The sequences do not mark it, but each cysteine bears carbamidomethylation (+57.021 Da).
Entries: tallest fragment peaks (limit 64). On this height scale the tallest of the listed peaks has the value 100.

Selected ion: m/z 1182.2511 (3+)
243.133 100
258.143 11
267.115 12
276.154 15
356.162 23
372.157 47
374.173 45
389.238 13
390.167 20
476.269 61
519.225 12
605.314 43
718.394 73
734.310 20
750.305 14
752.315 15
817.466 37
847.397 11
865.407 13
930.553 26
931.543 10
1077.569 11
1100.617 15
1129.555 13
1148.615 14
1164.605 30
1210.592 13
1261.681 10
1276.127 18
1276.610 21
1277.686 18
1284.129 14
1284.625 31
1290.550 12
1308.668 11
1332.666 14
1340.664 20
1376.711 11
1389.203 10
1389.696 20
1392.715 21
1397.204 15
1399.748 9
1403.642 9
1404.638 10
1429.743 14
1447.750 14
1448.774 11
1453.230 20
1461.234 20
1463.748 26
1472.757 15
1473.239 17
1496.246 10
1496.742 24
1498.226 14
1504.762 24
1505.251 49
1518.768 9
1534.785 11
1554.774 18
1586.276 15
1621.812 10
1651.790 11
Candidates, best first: {"ELMYSGALLFFSHGQQNSAADLSM[Oxidation]LVLESLEK": 0.99}
Mods: oxidation on M24
Formula: C157H246N38O51S2
Calculated mass: 3543.7266 Da
Error: +1.4 ppm
Share of listed intensity explained: 73%
Cleavages seen: 23 of 31
Protein's organism: Homo sapiens
Matched peaks:
ion	m/z
b2	243.133
y2-H2O	258.143
y2	276.154
b3-H2O	356.162
b3	374.173
y3	389.238
y4	476.269
b4-H2O	519.225
y5	605.314
y6	718.394
b7-H2O	734.310
b7	752.315
y7	817.466
b8-H2O	847.397
b8	865.407
y8	930.553
y8 isotope	931.543
y9	1077.569
y10-CH4SO	1100.617
y10	1164.605
y22++	1210.592
y11	1277.686
y23++	1284.129
y23++ isotope	1284.625
y24-CH4SO++	1308.668
y24++	1340.664
y12	1392.715
y25++	1397.204
y13-CH4SO	1399.748
y27++	1461.234
y13	1463.748
y28-CH4SO++	1472.757
y28-CH4SO++ isotope	1473.239
y28-NH3++	1496.246
b13	1496.742
y28++	1504.762
y28++ isotope	1505.251
y14	1534.785
y29++	1586.276
y15	1621.812
y30++	1651.790

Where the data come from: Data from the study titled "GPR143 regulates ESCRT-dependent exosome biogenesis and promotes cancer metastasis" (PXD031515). This one is from Homo sapiens. The experiment used Q Exactive as its mass spectrometer.